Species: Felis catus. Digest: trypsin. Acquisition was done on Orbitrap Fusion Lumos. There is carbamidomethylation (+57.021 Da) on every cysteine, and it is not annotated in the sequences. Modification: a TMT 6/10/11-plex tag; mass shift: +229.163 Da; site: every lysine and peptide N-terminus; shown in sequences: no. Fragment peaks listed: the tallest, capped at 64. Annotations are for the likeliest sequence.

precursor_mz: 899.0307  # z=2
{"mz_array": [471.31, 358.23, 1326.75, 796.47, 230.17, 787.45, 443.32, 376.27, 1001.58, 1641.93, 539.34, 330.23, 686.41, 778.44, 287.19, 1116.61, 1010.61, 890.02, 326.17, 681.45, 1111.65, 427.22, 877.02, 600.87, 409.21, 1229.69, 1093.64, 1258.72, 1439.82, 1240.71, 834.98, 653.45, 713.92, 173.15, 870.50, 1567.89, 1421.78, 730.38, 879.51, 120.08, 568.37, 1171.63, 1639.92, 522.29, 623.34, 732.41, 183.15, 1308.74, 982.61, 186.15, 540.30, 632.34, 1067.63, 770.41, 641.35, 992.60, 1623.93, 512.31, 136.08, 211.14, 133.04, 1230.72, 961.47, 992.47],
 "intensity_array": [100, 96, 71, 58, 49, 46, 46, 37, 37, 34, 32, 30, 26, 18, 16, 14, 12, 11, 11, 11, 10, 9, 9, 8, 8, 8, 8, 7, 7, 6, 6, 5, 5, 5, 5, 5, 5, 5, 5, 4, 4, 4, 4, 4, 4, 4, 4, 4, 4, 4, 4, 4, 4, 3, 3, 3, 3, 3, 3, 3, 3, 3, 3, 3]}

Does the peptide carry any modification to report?
The answer is no.

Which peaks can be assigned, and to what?
471.31: b3+ | 358.23: b2+ | 1326.75: y9+ | 796.47: b6+ | 230.17: cleaved tag | 787.45: y4+ | 443.32: a3+ | 376.27: y1+ | 1001.58: y6+ | 539.34: y2+ | 330.23: a2+ | 686.41: y3+ | 287.19: b1+ | 1116.61: y7+ | 1010.61: b8+ | 890.02: parent-H2O++ | 326.17: internal-PLD | 681.45: b5+ | 1111.65: b9+ | 427.22: internal-PLDT | 1229.69: y8+ | 1093.64: b9-H2O+ | 1258.72: b10+ | 1439.82: y10+ | 1240.71: b10-H2O+ | 653.45: a5+ | 1421.78: b11+ | 879.51: b7-H2O+ | 120.08: Imm-F | 568.37: b4+ | 183.15: internal-LP-CO | 1308.74: y9-H2O+ | 982.61: a8+ | 540.30: internal-PLDTI | 641.35: internal-PLDTIT | 992.60: b8-H2O+ | 136.08: Imm-Y | 211.14: internal-LP | 1230.72: a10+

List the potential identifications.
GALPLDTITFYK (prob. 99%)

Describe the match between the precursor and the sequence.
The error is -1.2 ppm relative to the theoretical m/z of 899.0318.

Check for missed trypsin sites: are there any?
No missed cleavages.

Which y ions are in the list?
y1, y2, y3, y4, y6, y7, y8, y9 and y10.

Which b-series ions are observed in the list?
b1, b2, b3, b4, b5, b6, b8, b9, b10 and b11.